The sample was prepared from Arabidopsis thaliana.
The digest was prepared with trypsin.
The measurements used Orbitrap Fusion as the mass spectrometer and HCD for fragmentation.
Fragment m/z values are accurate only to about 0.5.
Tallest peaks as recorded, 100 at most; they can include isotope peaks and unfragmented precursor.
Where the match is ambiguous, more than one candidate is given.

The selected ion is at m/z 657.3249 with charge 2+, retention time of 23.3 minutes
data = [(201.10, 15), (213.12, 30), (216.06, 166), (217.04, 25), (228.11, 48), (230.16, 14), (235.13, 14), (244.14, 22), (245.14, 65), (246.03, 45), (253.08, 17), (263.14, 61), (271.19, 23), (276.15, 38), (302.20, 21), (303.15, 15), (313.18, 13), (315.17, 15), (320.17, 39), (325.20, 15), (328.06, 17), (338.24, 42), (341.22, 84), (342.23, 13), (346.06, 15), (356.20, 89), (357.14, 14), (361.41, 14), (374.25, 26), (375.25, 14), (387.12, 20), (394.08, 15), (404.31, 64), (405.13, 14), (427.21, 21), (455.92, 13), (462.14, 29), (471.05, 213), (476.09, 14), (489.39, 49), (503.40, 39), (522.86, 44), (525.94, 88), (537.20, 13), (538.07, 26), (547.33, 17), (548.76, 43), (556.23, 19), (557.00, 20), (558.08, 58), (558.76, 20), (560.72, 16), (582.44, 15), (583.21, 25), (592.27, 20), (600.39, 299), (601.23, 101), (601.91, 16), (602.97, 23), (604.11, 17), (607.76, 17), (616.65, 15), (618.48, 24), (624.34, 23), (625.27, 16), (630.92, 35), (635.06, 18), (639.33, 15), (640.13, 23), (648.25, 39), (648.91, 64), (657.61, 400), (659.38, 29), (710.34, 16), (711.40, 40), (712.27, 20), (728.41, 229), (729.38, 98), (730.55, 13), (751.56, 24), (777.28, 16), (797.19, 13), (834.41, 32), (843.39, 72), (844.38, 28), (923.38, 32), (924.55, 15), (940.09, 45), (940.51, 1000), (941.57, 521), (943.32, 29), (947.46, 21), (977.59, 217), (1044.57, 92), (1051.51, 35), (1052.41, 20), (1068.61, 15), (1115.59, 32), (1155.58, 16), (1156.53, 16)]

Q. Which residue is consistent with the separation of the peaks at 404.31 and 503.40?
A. Gap: 99.09 | Match: valine (V) | Residue mass: 99.07

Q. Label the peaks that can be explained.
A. b3-H2O at 228.11, y2 at 276.15, b4-H2O at 356.20, b4 at 374.25, y3 at 404.31, y3 M+1 at 405.13, b5 or y8 2+ at 471.05, y4 at 503.40, y9-H2O 2+ at 525.94, y5-NH3 at 583.21, y5 at 600.39, y5 M+1 at 601.23, y6-NH3 at 711.40, y6-NH3 M+1 at 712.27, y6 at 728.41, y6 M+1 at 729.38, y7 at 843.39, y7 M+1 at 844.38, y8-NH3 at 923.38, y8-NH3 M+1 at 924.55, y8 at 940.51, y8 M+1 at 941.57, y9-NH3 at 1051.51, y9-NH3 M+1 at 1052.41

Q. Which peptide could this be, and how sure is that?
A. SASQPDQPVQTR (prob. 99%)

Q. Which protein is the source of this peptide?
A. Protein kinase domain-containing protein (At3g24190, A0A384KHA5), residues 639 to 650 (shared; other genes: 3).

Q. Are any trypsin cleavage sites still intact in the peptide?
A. No.